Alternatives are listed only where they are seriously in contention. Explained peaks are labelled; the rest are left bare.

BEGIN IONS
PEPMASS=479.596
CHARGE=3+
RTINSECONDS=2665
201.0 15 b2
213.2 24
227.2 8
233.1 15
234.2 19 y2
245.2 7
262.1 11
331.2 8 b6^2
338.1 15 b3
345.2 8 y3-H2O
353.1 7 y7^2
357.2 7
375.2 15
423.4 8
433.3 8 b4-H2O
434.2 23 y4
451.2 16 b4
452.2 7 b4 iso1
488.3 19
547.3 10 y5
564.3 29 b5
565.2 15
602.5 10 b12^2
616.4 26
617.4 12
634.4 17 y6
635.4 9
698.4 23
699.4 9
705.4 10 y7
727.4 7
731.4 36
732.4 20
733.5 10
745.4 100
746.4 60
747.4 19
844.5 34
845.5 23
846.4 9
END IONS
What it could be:
#1 EAHLIPAASLAESK: 0.99
Modifications: none; Molecular formula: C63H105N17O21; Calculated monoisotopic mass: 1435.7671 Da; Share of listed intensity explained: 27%; Bond coverage: 10 of 13; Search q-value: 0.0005; Measured neutral mass: 1435.766 Da; Specificity: one end was not made by the enzyme; Residues whose order the peaks leave open: E1-A2, A11-E12, S13-K14

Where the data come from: The material is from Arabidopsis thaliana. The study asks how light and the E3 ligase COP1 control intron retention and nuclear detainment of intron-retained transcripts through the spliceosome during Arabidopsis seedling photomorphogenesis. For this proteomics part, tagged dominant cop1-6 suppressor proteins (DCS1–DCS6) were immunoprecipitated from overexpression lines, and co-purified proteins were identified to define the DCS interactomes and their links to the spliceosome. The sample: genotype: DCS5 overexpression (YFP tag); treatment: immunoprecipitation bait DCS5 (YFP tag). Cleavage enzyme: trypsin. The measurements used Orbitrap Fusion as the mass spectrometer and HCD for fragmentation. Fragment tolerance: 0.5 m/z.